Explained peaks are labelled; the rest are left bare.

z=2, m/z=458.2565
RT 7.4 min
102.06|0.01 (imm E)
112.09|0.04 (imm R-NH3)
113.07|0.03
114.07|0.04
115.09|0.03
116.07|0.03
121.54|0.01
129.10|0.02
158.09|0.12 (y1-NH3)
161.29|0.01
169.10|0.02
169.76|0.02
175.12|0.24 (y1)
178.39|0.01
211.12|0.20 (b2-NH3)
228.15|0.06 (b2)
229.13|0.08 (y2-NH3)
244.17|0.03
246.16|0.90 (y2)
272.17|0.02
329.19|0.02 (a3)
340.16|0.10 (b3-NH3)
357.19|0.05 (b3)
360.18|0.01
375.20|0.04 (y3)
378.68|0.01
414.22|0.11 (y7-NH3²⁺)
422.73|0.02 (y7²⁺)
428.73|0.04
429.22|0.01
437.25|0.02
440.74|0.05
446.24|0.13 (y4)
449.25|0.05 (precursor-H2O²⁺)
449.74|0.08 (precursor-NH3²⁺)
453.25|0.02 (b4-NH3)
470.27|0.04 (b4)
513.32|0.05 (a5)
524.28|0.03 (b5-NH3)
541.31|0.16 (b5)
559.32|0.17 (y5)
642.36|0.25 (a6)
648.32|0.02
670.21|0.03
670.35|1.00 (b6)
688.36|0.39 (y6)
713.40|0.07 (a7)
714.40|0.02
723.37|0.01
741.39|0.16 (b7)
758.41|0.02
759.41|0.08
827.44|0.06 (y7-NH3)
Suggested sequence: ARELAEAR [very high]
Modified residues: none
Calculated mass: 914.4934 Da
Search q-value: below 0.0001
Precursor neutral mass: 914.498 Da

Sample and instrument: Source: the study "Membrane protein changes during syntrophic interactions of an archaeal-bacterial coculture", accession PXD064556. Species in the dataset: Nitratidesulfovibrio vulgaris str. Hildenborough and Methanococcus maripaludis S2. Experimental condition: material: whole cells; medium: CCMA medium, anaerobic, 37 °C; time: stationary phase. The peptides result from digestion with trypsin. Instrument = Orbitrap Exploris 480; fragmentation = HCD.